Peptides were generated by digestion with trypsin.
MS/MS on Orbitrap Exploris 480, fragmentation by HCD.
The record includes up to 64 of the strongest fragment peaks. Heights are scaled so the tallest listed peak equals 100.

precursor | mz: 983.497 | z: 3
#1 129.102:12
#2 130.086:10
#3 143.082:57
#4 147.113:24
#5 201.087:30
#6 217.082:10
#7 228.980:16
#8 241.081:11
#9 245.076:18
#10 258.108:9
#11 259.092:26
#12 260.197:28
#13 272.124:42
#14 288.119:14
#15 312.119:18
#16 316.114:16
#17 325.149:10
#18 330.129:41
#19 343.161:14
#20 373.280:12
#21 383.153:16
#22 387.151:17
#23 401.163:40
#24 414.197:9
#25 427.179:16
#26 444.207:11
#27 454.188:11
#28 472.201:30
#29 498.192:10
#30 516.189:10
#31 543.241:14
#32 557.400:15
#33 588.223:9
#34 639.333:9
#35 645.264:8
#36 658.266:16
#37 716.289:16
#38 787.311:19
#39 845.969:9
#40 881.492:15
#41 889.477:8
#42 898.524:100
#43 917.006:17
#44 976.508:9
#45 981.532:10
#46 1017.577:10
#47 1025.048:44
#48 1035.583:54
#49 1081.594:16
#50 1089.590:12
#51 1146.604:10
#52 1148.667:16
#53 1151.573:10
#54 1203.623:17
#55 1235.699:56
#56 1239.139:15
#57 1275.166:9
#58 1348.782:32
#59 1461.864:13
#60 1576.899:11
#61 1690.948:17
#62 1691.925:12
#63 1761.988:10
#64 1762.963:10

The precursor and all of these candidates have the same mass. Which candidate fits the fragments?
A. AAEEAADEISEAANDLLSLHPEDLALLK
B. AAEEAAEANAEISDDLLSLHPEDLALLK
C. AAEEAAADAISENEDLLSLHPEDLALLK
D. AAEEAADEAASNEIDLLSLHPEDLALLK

Final answer: A, AAEEAADEISEAANDLLSLHPEDLALLK. The number of matched b and y ions is 28 for A, 19 for B, 18 for C and 21 for D.

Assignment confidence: very strong, 99%
Assigned peaks: y1-H2O (129.102), y1-NH3 (130.086), b2 (143.082), y1 (147.113), int. AE (201.087), int. SE (217.082), int. EE-H2O (241.081), int. DE (245.076), int. AAD (258.108), int. EE (259.092), y2 (260.197), b3 (272.124), int. SEA (288.119), int. AEE-H2O (312.119), int. ADE (316.114), int. AEE (330.129), int. NDL (343.161), y3 (373.280), b4-H2O (383.153), int. EAAD (387.151), b4 (401.163), int. ANDL (414.197), a5 (444.207), b5-H2O (454.188), b5 (472.201), b6 (543.241), y5 (557.400), int. PEDLAL (639.333), b7 (658.266), b8 (787.311), y15²⁺ (845.969), y16²⁺ (881.492), y8 (898.524), y17²⁺ (917.006), y18²⁺ (981.532), y9-H2O (1017.577), y19²⁺ (1025.048), y9 (1035.583), y20²⁺ (1081.594), y10 (1148.667), y22²⁺ (1203.623), y11 (1235.699), y23²⁺ (1239.139), y12 (1348.782), y13 (1461.864), y14 (1576.899), y15 (1690.948), y16 (1761.988)